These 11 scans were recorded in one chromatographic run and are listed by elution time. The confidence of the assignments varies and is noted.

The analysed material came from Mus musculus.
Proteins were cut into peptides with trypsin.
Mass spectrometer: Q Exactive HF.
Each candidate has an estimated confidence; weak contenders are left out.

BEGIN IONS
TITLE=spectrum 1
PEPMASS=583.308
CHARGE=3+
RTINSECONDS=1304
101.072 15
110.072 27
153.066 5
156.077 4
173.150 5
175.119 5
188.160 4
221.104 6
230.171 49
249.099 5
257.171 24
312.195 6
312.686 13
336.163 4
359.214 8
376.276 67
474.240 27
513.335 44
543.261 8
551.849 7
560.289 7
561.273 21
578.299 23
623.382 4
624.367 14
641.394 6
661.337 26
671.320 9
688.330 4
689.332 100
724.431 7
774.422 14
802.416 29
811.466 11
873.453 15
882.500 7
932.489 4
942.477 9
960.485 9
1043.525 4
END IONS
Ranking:
1. [+229.1629]-EDSQLASM[+15.9949]QHK[+229.1629], probability 99%
Identified fragments:
- y1, 376.276
- y2, 513.335
- y2^2, 257.171
- y3, 641.394
- b1, 359.214
- b2, 474.240
- b3, 561.273
- b4, 689.332
- b5, 802.416
- b6, 873.453
- b7, 960.485
- y3-H2O, 623.382
- y3-NH3, 624.367
- y3-NH3^2, 312.686
- y4-CH4SO, 724.431
- y5-CH4SO, 811.466
- y6-CH4SO, 882.500
- b3-H2O, 543.261
- b4-H2O, 671.320
- b7-H2O, 942.477
- b8-CH4SO, 1043.525
- a4, 661.337
- a5, 774.422
- a7, 932.489
- immonium Q, 101.072
- immonium H, 110.072
- whole tag, 230.171

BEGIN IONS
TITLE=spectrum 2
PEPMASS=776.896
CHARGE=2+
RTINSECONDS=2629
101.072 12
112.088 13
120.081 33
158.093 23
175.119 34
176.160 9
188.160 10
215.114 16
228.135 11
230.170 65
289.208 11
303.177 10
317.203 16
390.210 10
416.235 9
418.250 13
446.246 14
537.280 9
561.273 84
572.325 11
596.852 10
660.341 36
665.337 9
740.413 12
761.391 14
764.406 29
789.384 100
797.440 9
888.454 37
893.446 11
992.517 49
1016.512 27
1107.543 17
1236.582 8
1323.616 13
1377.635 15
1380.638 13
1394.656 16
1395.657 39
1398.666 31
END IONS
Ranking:
1. [+229.1629]-SEDVEVQFSAGR, probability 99%
Identified fragments:
- y1, 175.119
- y3, 303.177
- y4, 390.210
- y5, 537.280
- y6, 665.337
- y7, 764.406
- y8, 893.446
- y9, 992.517
- y10, 1107.543
- y11, 1236.582
- b1, 317.203
- b2, 446.246
- b3, 561.273
- b4, 660.341
- b5, 789.384
- b6, 888.454
- b7, 1016.512
- y1-NH3, 158.093
- y2-NH3, 215.114
- a1, 289.208
- a2, 418.250
- a5, 761.391
- internal VQ, 228.135
- immonium Q, 101.072
- immonium R-NH3, 112.088
- immonium F, 120.081
- whole tag, 230.170

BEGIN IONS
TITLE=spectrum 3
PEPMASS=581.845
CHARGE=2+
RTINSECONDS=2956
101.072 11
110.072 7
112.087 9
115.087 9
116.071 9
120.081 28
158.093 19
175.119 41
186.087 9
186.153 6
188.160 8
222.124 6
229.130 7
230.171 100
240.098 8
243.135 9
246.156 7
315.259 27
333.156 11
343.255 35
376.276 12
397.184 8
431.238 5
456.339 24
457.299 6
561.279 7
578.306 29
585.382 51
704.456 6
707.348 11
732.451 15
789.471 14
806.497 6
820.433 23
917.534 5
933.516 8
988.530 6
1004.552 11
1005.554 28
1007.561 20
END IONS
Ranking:
1. [+229.1629]-IIEFGQAR, probability 99%
Identified fragments:
- y1, 175.119
- y2, 246.156
- y4, 431.238
- y5, 578.306
- y6, 707.348
- y7, 820.433
- b1, 343.255
- b2, 456.339
- b3, 585.382
- b4, 732.451
- b5, 789.471
- b6, 917.534
- y1-NH3, 158.093
- y2-NH3, 229.130
- y5-NH3, 561.279
- a1, 315.259
- a4, 704.456
- internal GQ, 186.087
- internal IE, 243.135
- internal FGQ, 333.156
- immonium Q, 101.072
- immonium R-NH3, 112.087
- immonium F, 120.081
- whole tag, 230.171

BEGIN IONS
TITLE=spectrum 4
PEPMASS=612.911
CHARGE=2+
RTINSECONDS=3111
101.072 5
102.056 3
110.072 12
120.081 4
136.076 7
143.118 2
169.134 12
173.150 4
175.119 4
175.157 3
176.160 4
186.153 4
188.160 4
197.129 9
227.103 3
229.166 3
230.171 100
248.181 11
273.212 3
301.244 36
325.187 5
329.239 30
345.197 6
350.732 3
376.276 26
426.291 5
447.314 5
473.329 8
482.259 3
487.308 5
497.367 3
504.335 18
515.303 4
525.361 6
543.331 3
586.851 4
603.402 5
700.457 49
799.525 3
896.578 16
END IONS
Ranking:
1. [+229.1629]-VPVPVQK[+229.1629], probability 99%
Identified fragments:
- y1, 376.276
- y2, 504.335
- y3, 603.402
- y4, 700.457
- y4^2, 350.732
- y5, 799.525
- y6, 896.578
- b1, 329.239
- b2, 426.291
- b3, 525.361
- y2-NH3, 487.308
- a1, 301.244
- a3, 497.367
- internal PV-CO, 169.134
- internal PV, 197.129
- internal PVQ, 325.187
- immonium Q, 101.072
- whole tag, 230.171

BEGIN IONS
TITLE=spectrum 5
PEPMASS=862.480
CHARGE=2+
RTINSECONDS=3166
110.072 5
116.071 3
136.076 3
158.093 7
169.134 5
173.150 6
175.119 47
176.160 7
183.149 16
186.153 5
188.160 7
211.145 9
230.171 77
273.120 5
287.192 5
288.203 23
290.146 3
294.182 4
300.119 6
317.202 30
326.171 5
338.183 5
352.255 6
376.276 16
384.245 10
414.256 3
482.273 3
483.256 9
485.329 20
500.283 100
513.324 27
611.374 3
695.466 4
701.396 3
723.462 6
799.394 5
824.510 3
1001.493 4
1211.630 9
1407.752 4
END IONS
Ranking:
1. [+229.1629]-SPVPITTPSDPIDR, probability 99%
Identified fragments:
- y1, 175.119
- y2, 290.146
- y4, 500.283
- y7, 799.394
- y9, 1001.493
- y11, 1211.630
- y13, 1407.752
- b1, 317.202
- b2, 414.256
- b3, 513.324
- b5, 723.462
- b6, 824.510
- y1-NH3, 158.093
- y2-NH3, 273.120
- y4-H2O, 482.273
- y4-NH3, 483.256
- a3, 485.329
- a5, 695.466
- internal PI-CO, 183.149
- internal PI, 211.145
- internal PVP, 294.182
- internal PSD, 300.119
- internal DPI, 326.171
- whole tag, 230.171

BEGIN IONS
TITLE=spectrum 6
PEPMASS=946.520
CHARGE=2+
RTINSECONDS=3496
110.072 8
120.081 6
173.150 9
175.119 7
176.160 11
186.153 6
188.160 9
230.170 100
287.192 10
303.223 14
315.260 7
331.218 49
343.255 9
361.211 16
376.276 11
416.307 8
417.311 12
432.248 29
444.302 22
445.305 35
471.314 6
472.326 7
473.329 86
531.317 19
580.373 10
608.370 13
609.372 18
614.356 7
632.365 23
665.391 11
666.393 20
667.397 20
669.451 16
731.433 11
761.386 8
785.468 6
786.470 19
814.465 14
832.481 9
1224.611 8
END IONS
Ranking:
1. [+229.1629]-LSTDDLNSLIAHAHR, probability 60%
Identified fragments:
- y1, 175.119
- b1, 343.255
- b5, 761.386
- a1, 315.260
- immonium H, 110.072
- whole tag, 230.170

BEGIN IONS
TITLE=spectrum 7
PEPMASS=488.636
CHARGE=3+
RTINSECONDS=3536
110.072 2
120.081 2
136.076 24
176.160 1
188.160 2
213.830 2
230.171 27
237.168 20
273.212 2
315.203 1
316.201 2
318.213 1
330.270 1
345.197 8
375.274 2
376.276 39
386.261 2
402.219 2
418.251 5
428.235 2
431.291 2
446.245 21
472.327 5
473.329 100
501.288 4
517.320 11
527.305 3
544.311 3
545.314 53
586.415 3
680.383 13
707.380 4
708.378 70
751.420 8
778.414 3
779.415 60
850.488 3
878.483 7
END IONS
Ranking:
1. [+229.1629]-DTVYAVIPK[+229.1629], probability 99%
Identified fragments:
- y1, 376.276
- y2, 473.329
- y2^2, 237.168
- y3, 586.415
- b1, 345.197
- b2, 446.245
- b3, 545.314
- b4, 708.378
- b5, 779.415
- b6, 878.483
- b2-H2O, 428.235
- b3-H2O, 527.305
- a2, 418.251
- a3, 517.320
- a4, 680.383
- a5, 751.420
- a6, 850.488
- immonium Y, 136.076
- whole tag, 230.171

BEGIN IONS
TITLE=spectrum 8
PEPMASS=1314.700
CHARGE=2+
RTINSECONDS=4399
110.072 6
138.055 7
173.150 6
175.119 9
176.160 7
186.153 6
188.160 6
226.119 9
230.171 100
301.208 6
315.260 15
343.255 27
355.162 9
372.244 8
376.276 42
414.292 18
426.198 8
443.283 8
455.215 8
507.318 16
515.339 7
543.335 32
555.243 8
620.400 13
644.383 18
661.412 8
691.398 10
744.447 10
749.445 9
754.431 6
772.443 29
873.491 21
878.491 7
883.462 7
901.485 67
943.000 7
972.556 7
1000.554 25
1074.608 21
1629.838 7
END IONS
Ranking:
1. [+229.1629]-LAETQEVPQEAEPVEELMK[+229.1629], probability 99%
Identified fragments:
- y1, 376.276
- y2, 507.318
- y3, 620.400
- y4, 749.445
- y5, 878.491
- y7, 1074.608
- b1, 343.255
- b2, 414.292
- b3, 543.335
- b4, 644.383
- b5, 772.443
- b6, 901.485
- b7, 1000.554
- b5-H2O, 754.431
- a1, 315.260
- a3, 515.339
- a5, 744.447
- a6, 873.491
- a7, 972.556
- internal PQ, 226.119
- internal PQE, 355.162
- internal PQEA, 426.198
- internal EPVE, 455.215
- internal PQEAE, 555.243
- whole tag, 230.171

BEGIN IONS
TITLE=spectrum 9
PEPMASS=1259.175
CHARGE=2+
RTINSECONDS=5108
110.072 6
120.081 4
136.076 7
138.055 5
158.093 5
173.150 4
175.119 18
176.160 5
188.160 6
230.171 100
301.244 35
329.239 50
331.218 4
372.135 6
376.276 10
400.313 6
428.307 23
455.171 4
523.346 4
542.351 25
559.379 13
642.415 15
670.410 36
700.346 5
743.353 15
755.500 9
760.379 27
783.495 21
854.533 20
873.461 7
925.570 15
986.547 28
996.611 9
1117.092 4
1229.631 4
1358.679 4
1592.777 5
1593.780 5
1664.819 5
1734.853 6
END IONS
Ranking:
1. [+229.1629]-VVNQLAAAYEQDLLPGGC[+57.0215]TLR, probability 99%
Identified fragments:
- y1, 175.119
- y7, 760.379
- y8, 873.461
- y9, 986.547
- y11, 1229.631
- y12, 1358.679
- y14, 1592.777
- y16, 1734.853
- b1, 329.239
- b2, 428.307
- b3, 542.351
- b4, 670.410
- b5, 783.495
- b6, 854.533
- b7, 925.570
- b8, 996.611
- y1-NH3, 158.093
- y7-NH3, 743.353
- a1, 301.244
- a2, 400.313
- a4, 642.415
- a5, 755.500
- internal PGGC[+57.0215], 372.135
- immonium Y, 136.076
- whole tag, 230.171
- y14 iso1, 1593.780

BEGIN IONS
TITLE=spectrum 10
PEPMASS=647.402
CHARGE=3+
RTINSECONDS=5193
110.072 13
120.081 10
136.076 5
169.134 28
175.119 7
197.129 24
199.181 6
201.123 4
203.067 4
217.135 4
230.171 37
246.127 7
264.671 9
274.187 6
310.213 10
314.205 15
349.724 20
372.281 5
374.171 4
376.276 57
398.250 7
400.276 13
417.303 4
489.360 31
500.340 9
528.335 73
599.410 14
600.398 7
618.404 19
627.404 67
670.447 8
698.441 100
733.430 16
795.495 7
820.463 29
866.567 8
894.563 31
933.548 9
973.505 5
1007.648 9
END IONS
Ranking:
1. [+229.1629]-GLQVAPVLLSDELK[+229.1629], probability 99%
Identified fragments:
- y1, 376.276
- y2, 489.360
- y3, 618.404
- y4, 733.430
- y5, 820.463
- y6, 933.548
- b2, 400.276
- b3, 528.335
- b4, 627.404
- b5, 698.441
- b6, 795.495
- b7, 894.563
- b8, 1007.648
- y3-H2O, 600.398
- a2, 372.281
- a3, 500.340
- a4, 599.410
- a5, 670.447
- a7, 866.567
- internal PV-CO, 169.134
- internal PV, 197.129
- internal LS, 201.123
- internal SD, 203.067
- internal PVL, 310.213
- internal LLS, 314.205
- whole tag, 230.171

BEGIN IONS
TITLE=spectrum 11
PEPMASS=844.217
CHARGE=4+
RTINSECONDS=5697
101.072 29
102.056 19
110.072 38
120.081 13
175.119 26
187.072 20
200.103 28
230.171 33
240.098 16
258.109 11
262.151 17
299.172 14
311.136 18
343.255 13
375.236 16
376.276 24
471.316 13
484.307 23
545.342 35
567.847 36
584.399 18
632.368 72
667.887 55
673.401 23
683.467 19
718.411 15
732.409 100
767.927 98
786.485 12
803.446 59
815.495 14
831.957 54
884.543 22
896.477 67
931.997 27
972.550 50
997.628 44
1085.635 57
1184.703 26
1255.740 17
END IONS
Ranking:
1. [+229.1629]-LQLVGSGLHEAEAAGEAQQAVLEGLQGLLSR, probability 99%
Identified fragments:
- y1, 175.119
- y2, 262.151
- y3, 375.236
- y5, 545.342
- y6, 673.401
- y7, 786.485
- y9, 972.550
- y10, 1085.635
- y11, 1184.703
- y12, 1255.740
- b1, 343.255
- b2, 471.316
- b3, 584.399
- b4, 683.467
- b7, 884.543
- b8, 997.628
- b9^2, 567.847
- b10^2, 632.368
- b11^2, 667.887
- b12^2, 732.409
- b13^2, 767.927
- b14^2, 803.446
- b15^2, 831.957
- b16^2, 896.477
- b17^2, 931.997
- internal GE, 187.072
- internal AQ, 200.103
- internal AGE-H2O, 240.098
- internal AGE, 258.109
- internal QAV, 299.172
- immonium Q, 101.072
- immonium E, 102.056
- immonium H, 110.072
- whole tag, 230.171